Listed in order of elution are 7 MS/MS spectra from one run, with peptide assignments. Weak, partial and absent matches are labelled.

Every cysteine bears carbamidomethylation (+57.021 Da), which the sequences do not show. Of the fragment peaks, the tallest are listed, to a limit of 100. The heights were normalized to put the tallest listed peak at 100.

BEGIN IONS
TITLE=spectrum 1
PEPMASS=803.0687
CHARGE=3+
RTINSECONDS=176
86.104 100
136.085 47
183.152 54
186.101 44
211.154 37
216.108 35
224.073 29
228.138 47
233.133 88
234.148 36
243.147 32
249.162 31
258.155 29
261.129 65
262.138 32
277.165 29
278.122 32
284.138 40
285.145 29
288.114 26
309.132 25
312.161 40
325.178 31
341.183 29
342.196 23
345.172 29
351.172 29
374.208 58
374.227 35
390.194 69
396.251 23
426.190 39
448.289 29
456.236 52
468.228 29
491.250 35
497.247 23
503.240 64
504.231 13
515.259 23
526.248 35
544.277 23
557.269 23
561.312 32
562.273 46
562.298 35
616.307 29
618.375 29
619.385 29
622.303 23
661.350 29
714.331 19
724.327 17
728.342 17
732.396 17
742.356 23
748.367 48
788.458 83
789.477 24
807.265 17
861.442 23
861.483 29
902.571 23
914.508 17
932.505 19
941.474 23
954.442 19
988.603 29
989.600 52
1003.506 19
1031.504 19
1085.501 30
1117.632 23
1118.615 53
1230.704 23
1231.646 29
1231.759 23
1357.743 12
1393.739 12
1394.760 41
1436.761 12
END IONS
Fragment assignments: y3 = 390.19, y4 = 491.25, y5 = 562.27, y6 = 661.35, y8 = 861.48, y9 = 932.51, y13 = 1436.76, b6 = 544.28, b12 = 1085.50, y9-H2O = 914.51, y10-NH3++ = 515.26, b11-NH3 = 954.44
Proposed sequence: NAASLSADGALNLYNALSVATNEK
Estimated confidence: fairly confident, 90%
Lower-ranked matches: nothing close

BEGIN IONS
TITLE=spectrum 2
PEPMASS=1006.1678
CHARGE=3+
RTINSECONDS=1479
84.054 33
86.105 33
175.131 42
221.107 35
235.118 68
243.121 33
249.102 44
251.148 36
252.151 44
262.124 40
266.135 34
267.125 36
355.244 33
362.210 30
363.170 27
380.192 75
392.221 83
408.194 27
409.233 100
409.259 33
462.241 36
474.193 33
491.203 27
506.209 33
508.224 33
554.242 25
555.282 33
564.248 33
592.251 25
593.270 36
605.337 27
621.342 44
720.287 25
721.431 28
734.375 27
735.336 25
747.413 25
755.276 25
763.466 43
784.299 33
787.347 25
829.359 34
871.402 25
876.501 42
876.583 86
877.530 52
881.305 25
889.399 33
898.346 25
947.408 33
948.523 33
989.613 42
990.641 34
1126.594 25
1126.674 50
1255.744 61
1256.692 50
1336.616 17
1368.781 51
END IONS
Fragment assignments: y3 = 409.23, y6 = 763.47, y8 = 989.61, y9 = 1126.67, y10 = 1255.74, b6 = 784.30, b7 = 898.35, b7-NH3 = 881.31
Proposed sequence: M[Oxidation]EQNHQNLQSQFFIEHILQILPHR
Estimated confidence: fairly confident, 90%
Lower-ranked matches: nothing close

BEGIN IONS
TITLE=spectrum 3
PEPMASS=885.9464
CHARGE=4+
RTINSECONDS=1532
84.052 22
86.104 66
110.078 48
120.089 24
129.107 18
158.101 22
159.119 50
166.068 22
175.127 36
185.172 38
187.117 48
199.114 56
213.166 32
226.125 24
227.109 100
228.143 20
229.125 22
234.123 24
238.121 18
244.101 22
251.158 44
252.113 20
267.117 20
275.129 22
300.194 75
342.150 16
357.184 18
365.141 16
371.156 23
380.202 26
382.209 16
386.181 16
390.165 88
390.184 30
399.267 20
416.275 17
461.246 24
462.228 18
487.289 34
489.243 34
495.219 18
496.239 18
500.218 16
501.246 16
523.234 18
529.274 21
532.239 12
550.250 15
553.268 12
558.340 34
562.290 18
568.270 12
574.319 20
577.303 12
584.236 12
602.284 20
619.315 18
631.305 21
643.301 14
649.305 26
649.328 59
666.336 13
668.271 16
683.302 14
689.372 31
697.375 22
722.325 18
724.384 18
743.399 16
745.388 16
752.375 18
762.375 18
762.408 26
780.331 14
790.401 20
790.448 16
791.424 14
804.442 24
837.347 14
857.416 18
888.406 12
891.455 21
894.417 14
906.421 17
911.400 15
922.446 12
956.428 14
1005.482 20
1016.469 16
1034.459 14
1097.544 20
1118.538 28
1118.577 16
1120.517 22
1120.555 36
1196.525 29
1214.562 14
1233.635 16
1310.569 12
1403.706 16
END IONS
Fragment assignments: y4 = 461.25, y10 = 1118.54, y21++ = 1214.56, b3 = 300.19, b4 = 399.27, b24+++ = 922.45, y8-NH3 = 888.41, y9-H2O++ = 501.25
Proposed sequence: SVIVLPEYVINPFFHHNMGLDVNEISDQSAR
Estimated confidence: tentative, 60%
Lower-ranked matches: nothing close

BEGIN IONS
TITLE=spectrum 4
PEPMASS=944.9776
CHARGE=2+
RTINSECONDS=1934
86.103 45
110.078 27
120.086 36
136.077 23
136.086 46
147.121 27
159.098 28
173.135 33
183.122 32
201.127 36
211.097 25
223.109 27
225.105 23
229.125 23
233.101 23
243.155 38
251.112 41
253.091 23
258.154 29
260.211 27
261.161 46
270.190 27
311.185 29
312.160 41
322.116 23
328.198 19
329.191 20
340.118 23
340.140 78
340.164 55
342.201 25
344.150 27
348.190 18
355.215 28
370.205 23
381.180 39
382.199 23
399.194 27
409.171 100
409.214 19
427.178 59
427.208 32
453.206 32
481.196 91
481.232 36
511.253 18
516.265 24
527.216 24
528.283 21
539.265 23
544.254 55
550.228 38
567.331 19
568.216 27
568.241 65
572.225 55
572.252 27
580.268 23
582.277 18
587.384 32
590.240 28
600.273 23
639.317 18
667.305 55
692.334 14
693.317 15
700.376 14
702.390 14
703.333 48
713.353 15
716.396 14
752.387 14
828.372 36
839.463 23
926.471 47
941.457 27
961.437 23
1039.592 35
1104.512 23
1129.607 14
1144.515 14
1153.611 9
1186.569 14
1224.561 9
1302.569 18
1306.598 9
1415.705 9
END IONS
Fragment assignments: y5 = 587.38, y6 = 702.39, y7 = 839.46, y9 = 1039.59, b4 = 427.18, b5 = 590.24, b6 = 703.33, b12 = 1415.71, b4-H2O = 409.17, b5-H2O = 572.23, a3 = 312.16, imm. Y = 136.08
Proposed sequence: [Gln->pyro-Glu]-QDLSYLFISHDLDVIK
Estimated confidence: confident, 99%
Lower-ranked matches: nothing close

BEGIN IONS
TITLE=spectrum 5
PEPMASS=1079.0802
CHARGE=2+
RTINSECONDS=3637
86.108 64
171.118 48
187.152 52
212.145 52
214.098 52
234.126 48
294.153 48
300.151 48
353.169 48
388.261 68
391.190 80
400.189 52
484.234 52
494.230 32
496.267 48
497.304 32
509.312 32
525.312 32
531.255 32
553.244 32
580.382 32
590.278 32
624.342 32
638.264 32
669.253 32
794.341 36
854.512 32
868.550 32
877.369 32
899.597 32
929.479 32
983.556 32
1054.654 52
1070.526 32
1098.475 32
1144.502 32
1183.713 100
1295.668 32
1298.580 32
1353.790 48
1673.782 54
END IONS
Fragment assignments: y4 = 388.26, y12 = 1183.71, y14 = 1353.79, y20-NH3++ = 983.56
Proposed sequence: SSSENLSVGLGLNVEGLLGALK
Estimated confidence: tentative, 60%
Lower-ranked matches: nothing close

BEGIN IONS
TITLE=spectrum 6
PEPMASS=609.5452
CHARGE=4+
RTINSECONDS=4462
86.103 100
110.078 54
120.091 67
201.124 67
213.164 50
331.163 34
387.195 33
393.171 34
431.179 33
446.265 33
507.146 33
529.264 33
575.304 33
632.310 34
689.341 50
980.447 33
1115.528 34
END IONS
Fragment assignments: y4 = 446.27, y5 = 575.30, y6 = 689.34
Proposed sequence: DM[Oxidation]TIVHLCEIFEEINEDALK
Estimated confidence: tentative, 60%
Lower-ranked matches: nothing close

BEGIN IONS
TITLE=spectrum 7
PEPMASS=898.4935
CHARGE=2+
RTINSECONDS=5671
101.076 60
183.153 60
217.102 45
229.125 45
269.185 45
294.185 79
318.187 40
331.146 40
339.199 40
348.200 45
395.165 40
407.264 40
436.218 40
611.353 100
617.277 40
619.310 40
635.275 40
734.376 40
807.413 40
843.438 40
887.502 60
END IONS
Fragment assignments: y2 = 294.19, y3 = 407.26, y5 = 611.35, y7 = 887.50
Proposed sequence: DLPLQASALYLGFLFK
Estimated confidence: fairly confident, 90%
Lower-ranked matches: nothing close

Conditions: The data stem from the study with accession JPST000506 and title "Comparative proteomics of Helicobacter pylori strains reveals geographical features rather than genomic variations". The study profiles the whole proteomes of 7 Helicobacter pylori strains by LC-MS/MS. It searches the data against a non-redundant tryptic peptide database built from 52 sequenced H. pylori genomes, so that strains without a sequenced genome can also be analysed. Strains are clustered by proteome profile and compared with genome-based clustering, and phosphorylation sites are identified. The proteins were cleaved with trypsin.